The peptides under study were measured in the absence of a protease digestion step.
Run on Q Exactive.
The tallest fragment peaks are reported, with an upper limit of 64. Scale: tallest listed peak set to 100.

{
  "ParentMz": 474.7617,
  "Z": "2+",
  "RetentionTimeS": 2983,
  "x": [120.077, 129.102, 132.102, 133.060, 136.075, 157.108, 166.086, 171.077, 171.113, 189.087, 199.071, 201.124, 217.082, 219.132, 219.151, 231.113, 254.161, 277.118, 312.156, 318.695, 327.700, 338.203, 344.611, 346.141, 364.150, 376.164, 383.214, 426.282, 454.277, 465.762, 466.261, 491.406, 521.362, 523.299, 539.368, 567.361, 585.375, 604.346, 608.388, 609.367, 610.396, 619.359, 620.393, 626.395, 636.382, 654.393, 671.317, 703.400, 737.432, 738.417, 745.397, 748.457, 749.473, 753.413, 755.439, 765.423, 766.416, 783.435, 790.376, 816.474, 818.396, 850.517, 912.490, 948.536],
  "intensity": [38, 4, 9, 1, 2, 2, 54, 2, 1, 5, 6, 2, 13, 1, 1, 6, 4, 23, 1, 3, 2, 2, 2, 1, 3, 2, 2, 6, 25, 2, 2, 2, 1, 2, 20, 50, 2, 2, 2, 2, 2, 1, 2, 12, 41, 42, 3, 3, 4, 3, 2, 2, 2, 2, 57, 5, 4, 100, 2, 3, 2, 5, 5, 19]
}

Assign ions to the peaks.
166.086,y1+ +F
254.161,b2+ +RP
454.277,b4+ +SL
567.361,b5+ +L
654.393,b6+ +S
327.700,b6++
783.435,b7+ +E
277.118,y2-H2O+
364.150,y3-H2O+
636.382,b6-H2O+
318.695,b6-H2O++
765.423,b7-H2O+
766.416,b7-NH3+
383.214,b7-H2O++
426.282,a4+
539.368,a5+
626.395,a6+
755.439,a7+
189.087,int. SE-CO
199.071,int. SE-H2O
201.124,int. SL
217.082,int. SE

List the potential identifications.
1) RPSLLSEF (99%)